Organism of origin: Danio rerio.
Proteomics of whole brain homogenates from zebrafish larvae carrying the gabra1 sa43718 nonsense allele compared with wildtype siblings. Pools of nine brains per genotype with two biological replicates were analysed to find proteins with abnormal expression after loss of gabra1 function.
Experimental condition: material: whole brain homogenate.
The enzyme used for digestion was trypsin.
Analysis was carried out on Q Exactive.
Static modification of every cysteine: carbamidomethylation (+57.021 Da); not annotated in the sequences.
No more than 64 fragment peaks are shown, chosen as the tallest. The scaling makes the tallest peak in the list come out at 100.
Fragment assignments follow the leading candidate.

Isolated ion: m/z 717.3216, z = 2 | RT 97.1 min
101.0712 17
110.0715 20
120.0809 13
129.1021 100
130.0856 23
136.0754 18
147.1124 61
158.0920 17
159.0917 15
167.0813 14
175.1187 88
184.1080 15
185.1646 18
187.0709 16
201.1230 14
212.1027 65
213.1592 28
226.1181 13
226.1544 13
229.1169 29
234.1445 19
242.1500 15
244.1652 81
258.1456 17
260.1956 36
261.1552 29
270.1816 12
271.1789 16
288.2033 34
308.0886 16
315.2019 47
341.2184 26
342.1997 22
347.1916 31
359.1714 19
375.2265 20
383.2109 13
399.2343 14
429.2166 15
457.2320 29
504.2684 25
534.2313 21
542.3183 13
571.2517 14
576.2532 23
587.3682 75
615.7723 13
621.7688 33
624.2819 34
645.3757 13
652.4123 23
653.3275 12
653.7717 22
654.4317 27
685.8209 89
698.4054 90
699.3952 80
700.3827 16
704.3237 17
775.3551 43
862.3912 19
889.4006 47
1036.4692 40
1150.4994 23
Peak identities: {"147.1124": "y1+", "347.1916": "y3+", "576.2532": "y5+", "704.3237": "y6+", "775.3551": "y7+", "889.4006": "y8+", "1036.4692": "y9+", "1150.4994": "y10+", "624.2819": "y11++", "187.0709": "b2+", "129.1021": "y1-H2O+", "130.0856": "y1-NH3+", "258.1456": "y2-H2O+", "615.7723": "y11-NH3++", "359.1714": "int(PNF)", "101.0712": "Imm-Q", "120.0809": "Imm-F"}
Top candidate: ADPNFNAQNDAEK
Match confidence: firm
PTMs: none; Molecular formula: C59H88N18O24; Calculated mass: 1432.6219 Da; Precursor mass error: +4.7 ppm; Cleavages seen: 9 of 12; Protein: Uncharacterized protein isoform X1 (anxa1d, A0AC58JJ07); Protein positions: 32-44; Species: Danio rerio; Measured neutral mass: 1432.629 Da; Residues whose order the peaks leave open: A1-D2, N9-D10, A11-E12